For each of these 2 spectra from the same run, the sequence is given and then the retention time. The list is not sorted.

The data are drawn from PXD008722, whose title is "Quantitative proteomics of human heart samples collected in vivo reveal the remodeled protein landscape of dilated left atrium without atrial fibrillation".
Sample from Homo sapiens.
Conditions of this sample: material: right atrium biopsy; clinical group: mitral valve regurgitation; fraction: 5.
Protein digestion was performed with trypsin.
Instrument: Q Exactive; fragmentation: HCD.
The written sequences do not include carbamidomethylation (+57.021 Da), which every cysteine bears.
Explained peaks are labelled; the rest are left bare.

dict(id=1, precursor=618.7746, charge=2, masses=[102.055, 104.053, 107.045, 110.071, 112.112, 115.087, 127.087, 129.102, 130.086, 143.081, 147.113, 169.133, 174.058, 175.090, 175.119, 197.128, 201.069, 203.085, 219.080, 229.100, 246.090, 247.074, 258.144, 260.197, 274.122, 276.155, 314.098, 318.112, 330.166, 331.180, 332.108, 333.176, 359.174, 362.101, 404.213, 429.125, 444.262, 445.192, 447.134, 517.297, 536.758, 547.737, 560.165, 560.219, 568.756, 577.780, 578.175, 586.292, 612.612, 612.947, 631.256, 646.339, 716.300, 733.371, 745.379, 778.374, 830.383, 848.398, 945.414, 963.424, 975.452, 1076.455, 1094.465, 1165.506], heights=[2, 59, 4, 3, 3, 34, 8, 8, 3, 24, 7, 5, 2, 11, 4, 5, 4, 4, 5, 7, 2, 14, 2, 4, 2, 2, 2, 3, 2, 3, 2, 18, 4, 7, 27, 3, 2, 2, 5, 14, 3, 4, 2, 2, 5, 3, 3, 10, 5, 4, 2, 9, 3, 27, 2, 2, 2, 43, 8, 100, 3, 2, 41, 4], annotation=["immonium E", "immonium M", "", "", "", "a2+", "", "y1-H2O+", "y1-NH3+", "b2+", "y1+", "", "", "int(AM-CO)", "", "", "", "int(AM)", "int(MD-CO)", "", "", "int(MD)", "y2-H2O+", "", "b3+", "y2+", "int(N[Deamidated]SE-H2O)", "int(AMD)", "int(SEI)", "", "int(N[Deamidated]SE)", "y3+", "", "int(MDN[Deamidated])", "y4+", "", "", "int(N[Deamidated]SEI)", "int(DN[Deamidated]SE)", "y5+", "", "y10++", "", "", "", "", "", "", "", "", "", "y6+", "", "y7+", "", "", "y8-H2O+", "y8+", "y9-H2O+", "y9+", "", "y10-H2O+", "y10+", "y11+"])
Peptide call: AAMDN[Deamidated]SEIAGEK (high, 99%)
Eluted at 19.4 min

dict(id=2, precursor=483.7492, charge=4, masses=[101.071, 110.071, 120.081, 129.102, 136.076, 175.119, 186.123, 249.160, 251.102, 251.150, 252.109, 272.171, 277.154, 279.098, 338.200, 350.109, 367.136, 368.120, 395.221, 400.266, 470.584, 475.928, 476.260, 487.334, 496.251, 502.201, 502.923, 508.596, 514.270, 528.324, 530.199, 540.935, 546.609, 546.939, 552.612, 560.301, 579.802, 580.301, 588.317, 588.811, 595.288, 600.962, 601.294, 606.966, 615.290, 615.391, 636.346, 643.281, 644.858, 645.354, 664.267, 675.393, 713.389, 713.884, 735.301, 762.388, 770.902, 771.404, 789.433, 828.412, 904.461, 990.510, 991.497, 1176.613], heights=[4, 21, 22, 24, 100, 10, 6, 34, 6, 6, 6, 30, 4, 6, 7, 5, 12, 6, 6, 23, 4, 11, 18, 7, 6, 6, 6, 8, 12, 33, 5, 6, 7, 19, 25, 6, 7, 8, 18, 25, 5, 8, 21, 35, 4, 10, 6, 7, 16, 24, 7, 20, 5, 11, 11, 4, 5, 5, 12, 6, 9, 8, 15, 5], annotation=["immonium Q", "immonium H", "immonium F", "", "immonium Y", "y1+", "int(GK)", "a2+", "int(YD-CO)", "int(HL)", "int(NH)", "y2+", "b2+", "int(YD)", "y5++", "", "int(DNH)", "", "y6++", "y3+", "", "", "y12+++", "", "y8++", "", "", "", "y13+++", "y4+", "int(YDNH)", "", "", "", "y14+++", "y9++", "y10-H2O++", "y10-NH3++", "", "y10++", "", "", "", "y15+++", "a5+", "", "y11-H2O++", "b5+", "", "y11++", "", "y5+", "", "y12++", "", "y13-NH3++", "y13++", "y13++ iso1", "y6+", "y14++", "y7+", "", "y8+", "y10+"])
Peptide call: LYDNHLGKSN[Deamidated]NFQKPR (high, 98%)
Eluted at 18.1 min